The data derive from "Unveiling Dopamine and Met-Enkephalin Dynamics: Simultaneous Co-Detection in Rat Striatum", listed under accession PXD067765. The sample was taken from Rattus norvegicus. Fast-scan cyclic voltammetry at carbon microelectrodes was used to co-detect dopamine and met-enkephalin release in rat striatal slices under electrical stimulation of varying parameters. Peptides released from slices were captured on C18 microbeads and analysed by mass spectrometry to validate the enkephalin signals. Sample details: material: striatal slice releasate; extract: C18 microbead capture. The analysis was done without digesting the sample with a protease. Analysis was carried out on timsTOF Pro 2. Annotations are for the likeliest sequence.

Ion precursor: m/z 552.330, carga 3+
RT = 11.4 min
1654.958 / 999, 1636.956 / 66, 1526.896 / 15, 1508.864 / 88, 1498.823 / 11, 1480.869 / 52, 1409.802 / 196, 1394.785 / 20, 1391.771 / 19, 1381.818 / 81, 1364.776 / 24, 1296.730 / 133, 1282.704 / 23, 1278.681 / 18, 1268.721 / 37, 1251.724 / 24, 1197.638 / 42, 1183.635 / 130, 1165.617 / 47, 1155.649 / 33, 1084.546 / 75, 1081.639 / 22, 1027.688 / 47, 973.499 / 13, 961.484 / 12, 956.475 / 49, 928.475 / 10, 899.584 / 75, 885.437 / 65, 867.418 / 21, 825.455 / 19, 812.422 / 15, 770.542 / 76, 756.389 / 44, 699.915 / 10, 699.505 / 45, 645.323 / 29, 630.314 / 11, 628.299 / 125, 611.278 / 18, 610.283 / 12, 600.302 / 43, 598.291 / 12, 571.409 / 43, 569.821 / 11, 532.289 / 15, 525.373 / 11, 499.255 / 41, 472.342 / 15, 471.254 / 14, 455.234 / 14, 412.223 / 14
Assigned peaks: 472.342 [y4]; 571.409 [y5]; 699.505 [y6]; 770.542 [y7]; 899.584 [y8]; 1027.688 [y9]; 412.223 [b4]; 499.255 [b5]; 628.299 [b6]; 756.389 [b7]; 885.437 [b8]; 956.475 [b9]; 1084.546 [b10]; 1183.635 [b11]; 1296.730 [b12]; 1409.802 [b13]; 1508.864 [b14]; 1480.869 [y14-H2O]; 610.283 [b6-H2O]; 611.278 [b6-NH3]; 867.418 [b8-H2O]; 1165.617 [b11-H2O]; 1278.681 [b12-H2O]; 1391.771 [b13-H2O]; 600.302 [a6]; 928.475 [a9]; 1155.649 [a11]; 1268.721 [a12]; 1381.818 [a13]; 1654.958 [precursor]
Suggested sequence: RTPGSEKEAKVILVK
Certainty: 0.99
PTMs: none | Elemental formula: C73H131N21O22 | Intensity explained: 86% | Source protein: A-kinase anchor protein 5 (Akap5, P24587) | Location: 219-233 | Order not shown by the fragments: R1-G4